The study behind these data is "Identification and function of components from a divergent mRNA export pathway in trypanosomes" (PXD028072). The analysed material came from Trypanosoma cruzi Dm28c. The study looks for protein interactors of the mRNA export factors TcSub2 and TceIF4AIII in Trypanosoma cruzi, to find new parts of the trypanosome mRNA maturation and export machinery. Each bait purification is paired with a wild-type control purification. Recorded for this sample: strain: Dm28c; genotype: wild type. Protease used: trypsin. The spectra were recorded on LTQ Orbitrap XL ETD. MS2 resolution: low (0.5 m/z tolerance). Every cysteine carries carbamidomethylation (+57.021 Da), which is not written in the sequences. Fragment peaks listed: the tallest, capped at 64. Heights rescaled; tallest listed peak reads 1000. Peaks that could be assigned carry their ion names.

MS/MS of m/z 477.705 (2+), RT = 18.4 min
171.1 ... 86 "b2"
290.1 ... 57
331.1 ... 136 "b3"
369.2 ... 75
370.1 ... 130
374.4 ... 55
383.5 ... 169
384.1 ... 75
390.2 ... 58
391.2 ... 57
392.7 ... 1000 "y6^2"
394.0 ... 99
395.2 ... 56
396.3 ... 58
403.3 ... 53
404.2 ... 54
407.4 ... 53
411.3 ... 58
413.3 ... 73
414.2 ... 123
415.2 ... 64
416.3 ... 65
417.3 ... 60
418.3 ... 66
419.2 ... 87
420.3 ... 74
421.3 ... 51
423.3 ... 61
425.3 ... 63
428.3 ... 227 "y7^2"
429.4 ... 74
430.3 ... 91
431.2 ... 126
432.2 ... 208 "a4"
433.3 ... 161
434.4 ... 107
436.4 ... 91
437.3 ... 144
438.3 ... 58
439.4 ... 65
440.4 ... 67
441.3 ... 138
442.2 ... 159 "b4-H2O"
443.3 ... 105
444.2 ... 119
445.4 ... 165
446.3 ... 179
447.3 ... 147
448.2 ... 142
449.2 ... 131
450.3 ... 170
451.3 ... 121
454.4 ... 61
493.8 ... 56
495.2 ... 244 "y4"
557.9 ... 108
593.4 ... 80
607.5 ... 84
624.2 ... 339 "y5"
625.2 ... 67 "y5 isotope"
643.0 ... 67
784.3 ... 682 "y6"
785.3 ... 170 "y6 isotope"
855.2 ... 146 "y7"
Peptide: VACETCSK (99%)
Calculated mass: 953.3947 Da | Intensity explained: 42% | Cleavages seen: 4 of 7 | Protein match: S-adenosylmethionine synthase (TCDM_02068, V5B756) | Residues: 42-49 | Taxon: Trypanosoma cruzi | Precursor neutral mass: 953.395 Da | Stretches of unproven order: T5-K8